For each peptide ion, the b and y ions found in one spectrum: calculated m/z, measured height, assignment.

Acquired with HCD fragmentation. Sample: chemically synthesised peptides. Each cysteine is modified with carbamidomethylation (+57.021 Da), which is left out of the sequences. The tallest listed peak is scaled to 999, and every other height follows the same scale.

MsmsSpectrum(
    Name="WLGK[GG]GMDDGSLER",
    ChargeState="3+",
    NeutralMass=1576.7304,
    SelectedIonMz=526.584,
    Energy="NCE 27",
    msms={175.119: (170, "y1"), 252.642: (30, "y4++"), 300.171: (410, "b2"), 304.162: (140, "y2"), 357.192: (70, "b3"), 417.246: (260, "y3"), 504.278: (290, "y4"), 509.227: (40, "b8++"), 561.299: (619, "y5"), 611.280: (150, "y10++"), 639.791: (999, "y11++"), 676.326: (440, "y6"), 696.333: (450, "y12++"), 787.392: (50, "b6"), 791.353: (599, "y7"), 922.393: (130, "y8"), 979.415: (689, "y9")}
)

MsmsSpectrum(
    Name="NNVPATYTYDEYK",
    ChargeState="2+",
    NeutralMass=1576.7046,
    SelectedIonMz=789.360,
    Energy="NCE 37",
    msms={147.113: (30, "y1"), 229.093: (999, "b2"), 310.176: (90, "y2"), 328.162: (250, "b3"), 439.219: (50, "y3"), 554.246: (80, "y4"), 717.309: (90, "y5"), 818.357: (100, "y6"), 981.420: (50, "y7"), 1082.468: (60, "y8"), 1153.505: (40, "y9"), 1250.558: (150, "y10")}
)

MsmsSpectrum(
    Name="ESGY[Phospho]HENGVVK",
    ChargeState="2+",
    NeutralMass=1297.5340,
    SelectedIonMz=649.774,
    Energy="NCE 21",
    msms={147.113: (649, "y1"), 217.082: (30, "b2"), 246.181: (569, "y2"), 402.271: (210, "y4"), 516.314: (220, "y5"), 517.133: (160, "b4"), 527.187: (50, "b9++"), 541.737: (819, "y9++"), 576.721: (110, "b10++"), 585.253: (999, "y10++"), 645.357: (150, "y6"), 654.192: (100, "b5"), 782.416: (370, "y7"), 897.277: (110, "b7"), 1053.367: (290, "b9"), 1152.436: (440, "b10")}
)